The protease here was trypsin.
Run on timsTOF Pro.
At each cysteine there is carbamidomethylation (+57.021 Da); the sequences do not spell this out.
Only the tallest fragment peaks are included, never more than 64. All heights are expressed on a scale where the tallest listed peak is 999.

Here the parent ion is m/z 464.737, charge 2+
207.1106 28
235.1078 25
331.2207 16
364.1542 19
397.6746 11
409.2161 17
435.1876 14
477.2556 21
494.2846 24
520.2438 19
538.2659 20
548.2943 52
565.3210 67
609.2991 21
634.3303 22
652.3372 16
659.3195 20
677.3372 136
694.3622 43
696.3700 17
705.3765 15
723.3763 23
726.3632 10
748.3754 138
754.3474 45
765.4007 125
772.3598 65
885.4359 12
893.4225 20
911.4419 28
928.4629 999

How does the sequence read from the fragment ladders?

The precursor has m/z 464.737 and charge 2+, which gives a neutral mass of 927.459 Da.

We read the y series from the C-terminus, starting from water plus a proton (19.018):
y2 331.2207: +312.2029 = possibly R + R
y3 494.2846: +163.0639 = Y
y4 565.3210: +71.0364 = A
y5 694.3622: +129.0412 = E
y6 765.4007: +71.0385 = A
Step from the final y ion to the whole peptide (MH+): 163.07 = Y

Start at 1.007 (a proton) and follow the b series from the N-terminus:
b2 235.1078: +234.1005 = a gap that may be A + Y, or F + S, or H + P (this step gives no order)
b3 364.1542: +129.0464 = E
b4 435.1876: +71.0334 = A
b6 754.3474: +319.1598 = a gap that may be R + Y (this step gives no order)
(MH+ - H2O) less the final b ion: 156.11 = R

Across the two ladders, b 754.3474 to the complement of y 331.2207: 156.09 = R

Result: YAEAYRR, 927.456 Da (calculated).

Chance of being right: 99%
Peak assignments:
a2+	207.1106
b2+	235.1078
y2+	331.2207
b3+	364.1542
b4+	435.1876
y3-NH3+	477.2556
y3+	494.2846
y4-NH3+	548.2943
y4+	565.3210
y5-NH3+	677.3372
y5+	694.3622
y6-NH3+	748.3754
b6+	754.3474
y6+	765.4007
parent+	928.4629